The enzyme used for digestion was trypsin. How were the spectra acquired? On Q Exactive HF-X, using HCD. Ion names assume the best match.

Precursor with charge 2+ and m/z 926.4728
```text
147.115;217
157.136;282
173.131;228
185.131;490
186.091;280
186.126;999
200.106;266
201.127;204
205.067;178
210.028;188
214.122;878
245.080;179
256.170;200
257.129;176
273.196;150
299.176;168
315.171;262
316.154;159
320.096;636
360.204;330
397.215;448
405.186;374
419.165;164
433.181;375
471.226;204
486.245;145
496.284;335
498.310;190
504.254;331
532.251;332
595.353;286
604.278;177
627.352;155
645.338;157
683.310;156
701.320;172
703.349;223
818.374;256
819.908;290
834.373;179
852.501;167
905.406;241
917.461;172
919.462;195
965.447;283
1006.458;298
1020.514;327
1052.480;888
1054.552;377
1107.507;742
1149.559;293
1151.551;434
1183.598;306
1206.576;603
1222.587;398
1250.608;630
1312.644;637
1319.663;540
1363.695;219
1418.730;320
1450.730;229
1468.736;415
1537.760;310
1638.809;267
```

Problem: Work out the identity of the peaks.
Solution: y1 +K (147.115) | y4 +HTL (498.310) | y5 +E (627.352) | y7 +YE (919.462) | y8 +T (1020.514) | y9 +E (1149.559) | y10 +T (1250.608) | y11 +L (1363.695) | y12 +S (1450.730) | y13 +S (1537.760) | y14 +T (1638.809) | y14^2 (819.908) | b2 +NV (214.122) | b3 +T (315.171) | b5-18 (471.226) | a2 (186.126) | precursor-18^2 (917.461)

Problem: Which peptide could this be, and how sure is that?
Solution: NVTSSLTETYEEHTLK (0.90)
Probably mixed in: GM[Oxidation]DIVIVTTANTDEEAR (2+), giving b2 (205.067) | b3 (320.096) | b4 (433.181) | b5 (532.251) | b6 (645.338) | y7 (834.373) | y8 (905.406) | y9 (1006.458) | y10 (1107.507) | y11 (1206.576) | y12 (1319.663) | y13 (1418.730)